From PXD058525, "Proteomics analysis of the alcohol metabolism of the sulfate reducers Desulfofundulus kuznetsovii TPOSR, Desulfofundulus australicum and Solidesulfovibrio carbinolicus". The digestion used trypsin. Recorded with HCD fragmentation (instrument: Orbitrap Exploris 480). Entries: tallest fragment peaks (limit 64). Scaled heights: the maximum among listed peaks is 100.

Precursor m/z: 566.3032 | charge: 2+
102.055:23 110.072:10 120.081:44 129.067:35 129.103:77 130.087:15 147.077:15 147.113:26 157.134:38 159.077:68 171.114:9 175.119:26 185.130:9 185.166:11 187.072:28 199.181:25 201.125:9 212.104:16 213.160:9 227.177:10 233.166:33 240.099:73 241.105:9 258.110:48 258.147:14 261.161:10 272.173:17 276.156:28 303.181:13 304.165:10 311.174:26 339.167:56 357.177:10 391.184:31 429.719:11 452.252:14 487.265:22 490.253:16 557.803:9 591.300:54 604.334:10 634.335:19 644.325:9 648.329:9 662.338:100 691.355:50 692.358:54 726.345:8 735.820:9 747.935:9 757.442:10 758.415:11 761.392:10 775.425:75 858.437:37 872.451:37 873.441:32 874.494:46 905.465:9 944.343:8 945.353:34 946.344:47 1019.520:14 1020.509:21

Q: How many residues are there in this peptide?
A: The peptide is 10 residues long.

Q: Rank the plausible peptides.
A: EQVLATVDEK
Estimated confidence: firm, 99%

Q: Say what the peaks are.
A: 147.113 is y1, 276.156 is y2, 391.184 is y3, 490.253 is y4, 591.300 is y5, 662.338 is y6, 775.425 is y7, 874.494 is y8, 258.110 is b2, 357.177 is b3, 129.103 is y1-H2O, 130.087 is y1-NH3, 258.147 is y2-H2O, 644.325 is y6-H2O, 240.099 is b2-H2O, 339.167 is b3-H2O, 452.252 is b4-H2O, 102.055 is a1

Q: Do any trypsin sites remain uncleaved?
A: No, none.

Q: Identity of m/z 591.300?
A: m/z 591.300 represents y5, namely the last 5 residues (TVDEK), charge 1+.

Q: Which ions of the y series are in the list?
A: y1, y2, y3, y4, y5, y6, y7 and y8.

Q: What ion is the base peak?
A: You are looking at y6 at m/z 662.338, which corresponds to the last 6 residues (ATVDEK), charge 1+.